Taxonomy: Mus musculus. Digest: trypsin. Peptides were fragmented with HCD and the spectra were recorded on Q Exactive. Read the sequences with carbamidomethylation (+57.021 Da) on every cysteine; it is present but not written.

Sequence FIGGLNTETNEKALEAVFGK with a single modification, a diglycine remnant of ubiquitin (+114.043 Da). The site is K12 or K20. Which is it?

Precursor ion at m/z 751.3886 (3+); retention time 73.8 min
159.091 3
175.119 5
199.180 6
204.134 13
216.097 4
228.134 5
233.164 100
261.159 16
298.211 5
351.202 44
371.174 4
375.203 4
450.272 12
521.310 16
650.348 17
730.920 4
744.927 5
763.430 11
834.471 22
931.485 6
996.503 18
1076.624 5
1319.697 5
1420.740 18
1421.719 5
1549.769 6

The site that agrees with y3 at 351.202, y6 at 650.348 and y8 at 834.471 is K12 and not K20. It sits on K12: FIGGLNTETNEK[GG]ALEAVFGK.

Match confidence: 99%
Labelled peaks:
mz,ion
204.13,y2
216.10,int(NT)
228.13,int(LN)
233.16,a2
261.16,b2
351.20,y3
375.20,b4
450.27,y4
521.31,y5
650.35,y6
763.43,y7
834.47,y8
996.50,y18 2+
1076.62,y9
1319.70,y11
1420.74,y12
1549.77,y13